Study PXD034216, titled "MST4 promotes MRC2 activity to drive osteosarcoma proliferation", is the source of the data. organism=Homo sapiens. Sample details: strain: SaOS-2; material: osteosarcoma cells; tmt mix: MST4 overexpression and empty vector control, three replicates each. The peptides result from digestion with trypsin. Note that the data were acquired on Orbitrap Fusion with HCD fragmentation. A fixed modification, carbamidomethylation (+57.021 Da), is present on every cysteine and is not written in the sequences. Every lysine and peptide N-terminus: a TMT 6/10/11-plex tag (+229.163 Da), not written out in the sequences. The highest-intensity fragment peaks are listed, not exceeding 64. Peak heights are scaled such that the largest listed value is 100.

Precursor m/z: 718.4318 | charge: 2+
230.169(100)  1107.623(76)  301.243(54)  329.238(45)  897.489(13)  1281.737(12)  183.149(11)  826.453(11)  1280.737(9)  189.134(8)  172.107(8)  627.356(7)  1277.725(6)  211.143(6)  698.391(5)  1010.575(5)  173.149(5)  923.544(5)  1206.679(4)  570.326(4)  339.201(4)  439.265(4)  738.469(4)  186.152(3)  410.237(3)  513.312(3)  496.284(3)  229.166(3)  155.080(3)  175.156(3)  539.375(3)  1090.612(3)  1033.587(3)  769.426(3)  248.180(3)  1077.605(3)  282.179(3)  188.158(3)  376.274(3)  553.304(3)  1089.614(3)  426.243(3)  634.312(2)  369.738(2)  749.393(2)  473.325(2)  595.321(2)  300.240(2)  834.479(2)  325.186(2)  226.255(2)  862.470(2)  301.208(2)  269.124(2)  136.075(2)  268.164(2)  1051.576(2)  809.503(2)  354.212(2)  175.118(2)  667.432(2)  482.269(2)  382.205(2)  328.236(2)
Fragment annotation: internal-GP (155.080), y1-17 (172.107), internal-PL-28 (183.149), y1 (189.134), internal-PL (211.143), whole tag (230.169), internal-PGI (268.164), internal-GGPG (269.124), internal-PLA (282.179), a1 (301.243), internal-GPGI (325.186), b1 (329.238), internal-PLAG (339.201), internal-PLAGA (410.237), y5-17 (496.284), y5 (513.312), b3 (539.375), y6-17 (553.304), y6 (570.326), y7 (627.356), b5 (667.432), y8 (698.391), b6 (738.469), y9 (769.426), b7 (809.503), y10 (826.453), y11 (897.489), b9 (923.544), y12 (1010.575), y13 (1107.623)
Suggested sequence: VPLAGAAGGPGIGR(+14.02), 90%
Formula: C61[13C]4H111N18[15N]O17 | Calculated mass: 1434.8510 Da | Mass error: -1.4 ppm | Cleavages seen: 10 of 13 | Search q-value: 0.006 | Taxon: Homo sapiens